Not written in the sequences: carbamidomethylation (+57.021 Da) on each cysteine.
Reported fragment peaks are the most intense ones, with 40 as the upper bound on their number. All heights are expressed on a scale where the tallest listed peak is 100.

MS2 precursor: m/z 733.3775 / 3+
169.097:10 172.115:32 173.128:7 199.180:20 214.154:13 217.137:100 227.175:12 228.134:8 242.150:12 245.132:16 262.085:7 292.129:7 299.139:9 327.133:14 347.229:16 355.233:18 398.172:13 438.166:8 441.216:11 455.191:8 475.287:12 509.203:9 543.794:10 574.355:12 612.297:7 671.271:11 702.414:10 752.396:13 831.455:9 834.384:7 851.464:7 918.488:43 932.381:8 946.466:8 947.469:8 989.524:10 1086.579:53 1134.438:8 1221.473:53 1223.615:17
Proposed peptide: ILQYYAVTCPASEQVQTVK
Chance of being right: 0.99
Could also be: none found
Chemical formula: C98H156N24O31S
Matched intensity: 42%
Cleavages seen: 12 of 18
Protein match: Myosin Ic, paralog b (LOC127361914, A0A8C4EQU7)
Location: 160-178
Organism: Dicentrarchus labrax
Order not fixed by the main ion series: Y4-A6, T8-C9, T17-K19
Matched peaks: 199.180 a2, 227.175 b2, 347.229 y3, 355.233 b3, 398.172 int YYA, 455.191 int QYY, 475.287 y4, 543.794 y10++, 574.355 y5, 612.297 int PASEQV, 702.414 y6, 752.396 b6, 831.455 y7, 851.464 b7, 918.488 y8, 989.524 y9, 1086.579 y10
Probably mixed in: MISSDNFDDYMK [z=2] - 245.132 b2, 441.216 y3, 671.271 y5, 932.381 y7, 1134.438 y9, 1221.473 y10

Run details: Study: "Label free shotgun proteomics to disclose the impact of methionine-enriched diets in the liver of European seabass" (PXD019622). The sample material stems from Dicentrarchus labrax. Experimental condition: material: liver; time: 85 days of feeding. Protease for the digest: trypsin. Recorded on Q Exactive.